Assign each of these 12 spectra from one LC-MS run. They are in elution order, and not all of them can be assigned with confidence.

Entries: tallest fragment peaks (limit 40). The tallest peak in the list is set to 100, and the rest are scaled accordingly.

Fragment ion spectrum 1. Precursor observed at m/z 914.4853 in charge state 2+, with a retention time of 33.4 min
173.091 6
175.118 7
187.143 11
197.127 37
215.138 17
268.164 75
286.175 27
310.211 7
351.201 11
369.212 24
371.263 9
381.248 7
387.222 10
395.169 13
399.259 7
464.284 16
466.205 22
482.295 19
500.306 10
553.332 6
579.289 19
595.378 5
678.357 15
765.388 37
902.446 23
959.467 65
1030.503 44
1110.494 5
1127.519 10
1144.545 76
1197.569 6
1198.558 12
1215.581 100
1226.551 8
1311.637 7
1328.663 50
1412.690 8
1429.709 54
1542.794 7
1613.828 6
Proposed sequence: LTALTLANAGHSVIAGM(+31.99)R
Probability correct: 85%
Could also be: anything else (prob. 15%)
Calculated mass: 1826.9673 Da | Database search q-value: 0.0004 | Measured neutral mass: 1826.956 Da | Residues whose order the peaks leave open: L1-T2, G16-M17
Marked peaks: 173.091: int(TA) | 175.118: y1 | 187.143: a2 | 197.127: b2-H2O | 215.138: b2 | 268.164: b3-H2O | 286.175: b3 | 371.263: a4 | 381.248: b4-H2O | 387.222: int(TALT) | 395.169: y3 | 399.259: b4 | 466.205: y4 | 482.295: b5-H2O | 500.306: b5 | 579.289: y5 | 595.378: b6-H2O | 678.357: y6 | 765.388: y7 | 902.446: y8 | 959.467: y9 | 1030.503: y10 | 1127.519: y11-NH3 | 1144.545: y11 | 1197.569: y12-H2O | 1198.558: y12-NH3 | 1215.581: y12 | 1311.637: y13-NH3 | 1328.663: y13 | 1412.690: y14-NH3 | 1429.709: y14 | 1542.794: y15 | 1613.828: y16

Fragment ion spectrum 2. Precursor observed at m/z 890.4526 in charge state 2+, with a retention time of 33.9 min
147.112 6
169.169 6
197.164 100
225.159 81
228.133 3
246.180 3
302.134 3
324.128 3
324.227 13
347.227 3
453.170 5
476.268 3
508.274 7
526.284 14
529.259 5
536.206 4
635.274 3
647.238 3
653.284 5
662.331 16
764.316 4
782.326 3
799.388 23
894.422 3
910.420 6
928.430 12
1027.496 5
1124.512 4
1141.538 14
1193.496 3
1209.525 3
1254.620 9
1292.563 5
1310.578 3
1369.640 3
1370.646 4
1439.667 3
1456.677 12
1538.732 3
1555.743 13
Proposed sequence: (+26.02)-VVVSDINVEHGEETVK
Probability correct: 85%
Could also be: anything else (prob. 15%)
Calculated mass: 1778.9050 Da | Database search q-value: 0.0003 | Measured neutral mass: 1778.891 Da | Residues whose order the peaks leave open: V1-V2, G11-E12
Marked peaks: 147.112: y1 | 197.164: a2 | 225.159: b2 | 228.133: int(IN) | 246.180: y2 | 302.134: int(VSD) | 324.128: int(EHG) | 324.227: b3 | 347.227: y3 | 453.170: int(EHGE) | 476.268: y4 | 508.274: b5-H2O | 526.284: b5 | 662.331: y6 | 799.388: y7 | 910.420: y8-H2O | 928.430: y8 | 1027.496: y9 | 1124.512: y10-NH3 | 1141.538: y10 | 1254.620: y11 | 1369.640: y12 | 1370.646: y12 isotope | 1439.667: y13-NH3 | 1456.677: y13 | 1538.732: y14-NH3 | 1555.743: y14

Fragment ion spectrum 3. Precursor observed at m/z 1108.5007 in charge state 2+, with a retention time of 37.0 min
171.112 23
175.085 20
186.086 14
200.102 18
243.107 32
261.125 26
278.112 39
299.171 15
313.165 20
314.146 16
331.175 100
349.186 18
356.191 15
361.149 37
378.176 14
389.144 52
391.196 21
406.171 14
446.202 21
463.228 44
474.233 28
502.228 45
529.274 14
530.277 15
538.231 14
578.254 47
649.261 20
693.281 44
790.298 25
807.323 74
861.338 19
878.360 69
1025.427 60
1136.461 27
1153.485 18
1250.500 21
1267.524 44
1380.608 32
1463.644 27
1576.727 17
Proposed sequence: VAQGGYLM(+15.99)LNQFANDDNW(+15.99)K
Probability correct: 75%
Could also be: anything else (prob. 25%)
Measured neutral mass: 2214.987 Da
Marked peaks: 171.112: b2 | 186.086: int(QG) | 200.102: int(AQ) | 243.107: int(NQ) | 261.125: int(LM(+15.99)) | 278.112: int(GGY) | 299.171: b3 | 314.146: int(AQGG) | 331.175: y2-H2O | 349.186: y2 | 356.191: b4 | 391.196: int(GGYL) | 406.171: int(QGGY) | 446.202: y3-NH3 | 463.228: y3 | 578.254: y4 | 693.281: y5 | 790.298: y6-NH3 | 807.323: y6 | 861.338: y7-NH3 | 878.360: y7 | 1025.427: y8 | 1136.461: y9-NH3 | 1153.485: y9 | 1250.500: y10-NH3 | 1267.524: y10 | 1380.608: y11 | 1463.644: y12-CH4SO | 1576.727: y13-CH4SO

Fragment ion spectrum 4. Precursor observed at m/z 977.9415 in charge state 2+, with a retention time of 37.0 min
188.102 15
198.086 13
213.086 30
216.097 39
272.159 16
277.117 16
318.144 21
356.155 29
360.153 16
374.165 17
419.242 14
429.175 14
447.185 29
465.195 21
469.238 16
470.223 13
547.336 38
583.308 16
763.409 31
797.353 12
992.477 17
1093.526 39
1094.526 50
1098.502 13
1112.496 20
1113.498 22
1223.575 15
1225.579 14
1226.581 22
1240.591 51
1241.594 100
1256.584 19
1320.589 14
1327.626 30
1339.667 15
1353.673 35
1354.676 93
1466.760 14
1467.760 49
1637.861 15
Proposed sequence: (+42.01)-STFSVAGTSTLHDWEM(+15.99)K
Probability correct: 30%
Could also be: anything else (prob. 70%)
Measured neutral mass: 1953.868 Da
Marked peaks: 213.086: b2-H2O | 277.117: y2-NH3 | 360.153: b3-H2O | 447.185: b4-H2O | 465.195: b4 | 797.353: y6-CH4SO | 1094.526: b11 | 1256.584: y11-CH4SO | 1320.589: y11 | 1327.626: y12-CH4SO

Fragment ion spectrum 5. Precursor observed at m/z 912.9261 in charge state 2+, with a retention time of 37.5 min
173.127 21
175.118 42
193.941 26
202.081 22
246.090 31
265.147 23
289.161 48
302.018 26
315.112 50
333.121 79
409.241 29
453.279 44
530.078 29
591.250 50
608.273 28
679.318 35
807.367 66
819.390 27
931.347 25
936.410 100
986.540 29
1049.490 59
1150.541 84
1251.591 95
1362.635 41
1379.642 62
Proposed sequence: MNSLQTTIEQAW(+3.99)ENR
Probability correct: 90%
Calculated mass: 1823.8472 Da | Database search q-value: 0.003 | Measured neutral mass: 1823.838 Da | Residues whose order the peaks leave open: M1-N2, W12-E13
Marked peaks: 175.118: y1 | 202.081: int(NS) | 246.090: b2 | 289.161: y2 | 315.112: b3-H2O | 333.121: b3 | 591.250: y4-NH3 | 608.273: y4 | 679.318: y5 | 807.367: y6 | 936.410: y7 | 1049.490: y8 | 1150.541: y9 | 1251.591: y10 | 1362.635: y11-NH3 | 1379.642: y11

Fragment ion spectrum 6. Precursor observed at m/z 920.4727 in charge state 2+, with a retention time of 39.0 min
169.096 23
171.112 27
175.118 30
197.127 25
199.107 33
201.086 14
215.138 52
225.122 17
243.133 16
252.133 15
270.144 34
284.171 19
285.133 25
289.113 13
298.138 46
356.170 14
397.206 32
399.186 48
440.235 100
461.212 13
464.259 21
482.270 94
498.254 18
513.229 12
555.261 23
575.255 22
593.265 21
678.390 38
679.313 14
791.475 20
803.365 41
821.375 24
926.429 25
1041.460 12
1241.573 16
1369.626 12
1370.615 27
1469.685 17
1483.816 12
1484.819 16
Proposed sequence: (+42.01)-TVSNSFEEILPVPTHK
Probability correct: 40%
Could also be: anything else (prob. 60%)
Measured neutral mass: 1838.931 Da
Marked peaks: 215.138: a2 | 225.122: b2-H2O | 243.133: b2 | 284.171: y2 | 289.113: int(SNS) | 464.259: y4-H2O | 482.270: y4 | 513.229: b5-H2O | 678.390: y6 | 791.475: y7

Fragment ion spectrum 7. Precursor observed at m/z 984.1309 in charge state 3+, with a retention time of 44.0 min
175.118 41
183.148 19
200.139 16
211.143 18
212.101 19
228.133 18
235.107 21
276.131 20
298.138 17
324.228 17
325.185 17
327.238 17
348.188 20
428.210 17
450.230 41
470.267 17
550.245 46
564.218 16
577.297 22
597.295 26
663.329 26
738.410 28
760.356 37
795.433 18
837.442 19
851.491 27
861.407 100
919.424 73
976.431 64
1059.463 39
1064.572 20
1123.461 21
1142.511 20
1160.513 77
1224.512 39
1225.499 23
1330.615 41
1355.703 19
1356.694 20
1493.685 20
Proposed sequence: N(+0.98)GKNPLLLYAYGSYGITM(+15.99)DTYFSSTR at M+1
Probability correct: 85%
Could also be: NGKN(+0.98)PLLLYAYGSYGITM(+15.99)DTYFSSTR at M+1 (prob. 5%)
Calculated mass: 2948.3902 Da | Measured neutral mass: 2949.371 Da (M+1 peak) | Residues whose order the peaks leave open: N1-L7, Y9-I16, S23-T25
Marked peaks, taking the likeliest candidate: 175.118: y1 | 324.228: int(PLL) | 325.185: int(NPL) | 348.188: int(LYA) | 450.230: y4 | 597.295: y5 | 738.410: b7 | 760.356: y6 | 851.491: b8 | 861.407: y7 | 976.431: y8 | 1059.463: y9-CH4SO | 1123.461: y9 | 1160.513: y10-CH4SO | 1224.512: y10 | 1330.615: y12-CH4SO | 1493.685: y13-CH4SO

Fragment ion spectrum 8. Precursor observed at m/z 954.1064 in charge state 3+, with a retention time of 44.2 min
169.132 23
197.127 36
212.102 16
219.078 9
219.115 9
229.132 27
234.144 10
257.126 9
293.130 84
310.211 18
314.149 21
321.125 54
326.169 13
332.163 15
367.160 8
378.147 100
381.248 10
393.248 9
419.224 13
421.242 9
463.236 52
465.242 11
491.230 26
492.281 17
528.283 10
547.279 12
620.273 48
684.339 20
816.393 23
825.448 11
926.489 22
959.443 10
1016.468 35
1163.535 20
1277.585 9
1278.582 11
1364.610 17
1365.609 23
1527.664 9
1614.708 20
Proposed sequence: (+42.01)-MFGIEPVIAM(+15.99)VSYSNFGSSTHQNASK
Probability correct: 90%
Calculated mass: 2859.3208 Da | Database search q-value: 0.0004 | Measured neutral mass: 2859.297 Da | Residues whose order the peaks leave open: M1-F2, P6-V7, I8-V11, S18-T20, S25-K26
Marked peaks: 169.132: int(PV-CO) | 197.127: int(PV) | 219.078: int(AM(+15.99)) | 234.144: y2 | 293.130: a2 | 310.211: int(PVI) | 321.125: b2 | 326.169: int(EPV) | 332.163: int(IAM(+15.99)) | 378.147: b3 | 381.248: int(PVIA) | 419.224: y4 | 463.236: a4 | 491.230: b4 | 528.283: int(PVIAM(+15.99)) | 547.279: y5 | 620.273: b5 | 684.339: y6 | 816.393: b7 | 959.443: y9 | 1016.468: y10 | 1163.535: y11 | 1277.585: y12 | 1278.582: b23++ | 1364.610: y13 | 1365.609: y13 isotope | 1527.664: y14 | 1614.708: y15

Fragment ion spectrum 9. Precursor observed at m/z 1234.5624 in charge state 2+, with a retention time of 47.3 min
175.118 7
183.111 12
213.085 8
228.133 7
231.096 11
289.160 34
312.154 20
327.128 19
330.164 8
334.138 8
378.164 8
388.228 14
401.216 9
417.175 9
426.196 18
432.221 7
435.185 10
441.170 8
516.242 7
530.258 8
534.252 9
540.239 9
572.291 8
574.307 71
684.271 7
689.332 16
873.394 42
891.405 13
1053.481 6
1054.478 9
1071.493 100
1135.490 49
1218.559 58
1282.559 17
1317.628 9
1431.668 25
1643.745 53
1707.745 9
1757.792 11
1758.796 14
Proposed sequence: VTEFGINPDNVFPM(+15.99)W(+15.99)DWVGGR
Probability correct: 70%
Could also be: anything else (prob. 30%)
Measured neutral mass: 2467.110 Da
Marked peaks: 175.118: y1 | 183.111: b2-H2O | 213.085: int(PD) | 228.133: int(IN) | 231.096: int(TE) | 289.160: y3 | 312.154: b3-H2O | 327.128: int(NPD) | 330.164: b3 | 334.138: int(EFG) | 378.164: int(TEF) | 388.228: y4 | 426.196: int(PDNV) | 432.221: int(FGIN) | 435.185: int(TEFG) | 441.170: int(NPDN) | 516.242: b5-H2O | 534.252: b5 | 574.307: y5 | 689.332: y6 | 873.394: y7-H2O | 891.405: y7 | 1071.493: y9-CH4SO | 1135.490: y9 | 1218.559: y10-CH4SO | 1282.559: y10 | 1317.628: y11-CH4SO | 1431.668: y12-CH4SO | 1643.745: y14-CH4SO | 1707.745: y14 | 1757.792: y15-CH4SO | 1758.796: y15-CH4SO isotope

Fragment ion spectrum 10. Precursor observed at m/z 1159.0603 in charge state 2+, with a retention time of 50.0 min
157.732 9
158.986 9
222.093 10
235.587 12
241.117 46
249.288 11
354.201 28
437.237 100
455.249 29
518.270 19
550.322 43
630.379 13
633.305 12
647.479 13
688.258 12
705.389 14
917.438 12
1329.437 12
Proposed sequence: (+26.02)-VDLTILGAM(+15.99)EVSENGDIANWK
Probability correct: 40%
Could also be: anything else (prob. 60%)
Measured neutral mass: 2316.106 Da
Marked peaks: 241.117: b2 | 354.201: b3 | 437.237: b4-H2O | 455.249: b4 | 518.270: y4 | 550.322: b5-H2O | 917.438: y8

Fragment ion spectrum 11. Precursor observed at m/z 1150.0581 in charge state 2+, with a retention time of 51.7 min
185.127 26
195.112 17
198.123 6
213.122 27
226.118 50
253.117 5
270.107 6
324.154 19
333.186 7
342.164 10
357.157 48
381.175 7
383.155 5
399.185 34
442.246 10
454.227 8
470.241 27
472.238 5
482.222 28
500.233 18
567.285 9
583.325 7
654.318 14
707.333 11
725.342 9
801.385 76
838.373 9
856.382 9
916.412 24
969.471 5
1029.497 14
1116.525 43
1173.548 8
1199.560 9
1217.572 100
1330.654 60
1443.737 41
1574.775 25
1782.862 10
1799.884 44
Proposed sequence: (+26.02)-VSEGTPQMLITSLDFSSFTGR
Probability correct: 80%
Could also be: anything else (prob. 20%)
Measured neutral mass: 2298.102 Da
Marked peaks: 185.127: a2 | 195.112: b2-H2O | 198.123: int(PQ-CO) | 213.122: b2 | 226.118: int(PQ) | 324.154: b3-H2O | 333.186: y3 | 342.164: b3 | 357.157: int(PQM) | 381.175: b4-H2O | 399.185: b4 | 470.241: int(PQML) | 472.238: a5 | 482.222: b5-H2O | 500.233: b5 | 567.285: y5 | 583.325: int(PQMLI) | 654.318: y6 | 707.333: b7-H2O | 725.342: b7 | 801.385: y7 | 838.373: b8-H2O | 856.382: b8 | 916.412: y8 | 969.471: b9 | 1029.497: y9 | 1116.525: y10 | 1199.560: y11-H2O | 1217.572: y11 | 1330.654: y12 | 1443.737: y13 | 1574.775: y14 | 1782.862: y16-NH3 | 1799.884: y16

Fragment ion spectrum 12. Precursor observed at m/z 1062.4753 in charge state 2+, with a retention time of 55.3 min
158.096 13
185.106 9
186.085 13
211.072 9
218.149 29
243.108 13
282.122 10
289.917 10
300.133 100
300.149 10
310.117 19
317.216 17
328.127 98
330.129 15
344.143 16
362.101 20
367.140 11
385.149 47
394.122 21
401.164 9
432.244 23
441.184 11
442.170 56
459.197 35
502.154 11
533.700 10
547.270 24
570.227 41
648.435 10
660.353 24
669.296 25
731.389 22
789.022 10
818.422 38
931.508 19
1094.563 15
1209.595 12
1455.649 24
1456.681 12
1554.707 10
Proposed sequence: (+26.02)-DWGGQVMDDYLSAIDDVAK
Probability correct: 90%
Calculated mass: 2122.9517 Da | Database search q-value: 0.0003 | Measured neutral mass: 2122.936 Da | Residues whose order the peaks leave open: D1-W2, M7-D8, A18-K19
Marked peaks: 186.085: int(GQ) | 218.149: y2 | 243.108: int(GGQ) | 300.133: a2 | 310.117: b2-H2O | 317.216: y3 | 328.127: b2 | 330.129: int(DDV) | 344.143: int(IDD) | 362.101: int(MDD) | 367.140: b3-H2O | 385.149: b3 | 394.122: int(DDY) | 401.164: int(DDVA) | 432.244: y4 | 442.170: b4 | 547.270: y5 | 570.227: b5 | 660.353: y6 | 669.296: b6 | 731.389: y7 | 818.422: y8 | 931.508: y9 | 1094.563: y10 | 1209.595: y11 | 1455.649: y13

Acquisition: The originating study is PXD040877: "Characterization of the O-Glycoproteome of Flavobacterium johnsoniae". The sample derives from Flavobacterium johnsoniae UW101. Experimental condition: strain: UW101; material: soluble fraction; extract: SDS-PAGE gel bands, trypsin digest. For digestion, trypsin was used. Acquisition instrument: Orbitrap Fusion Lumos.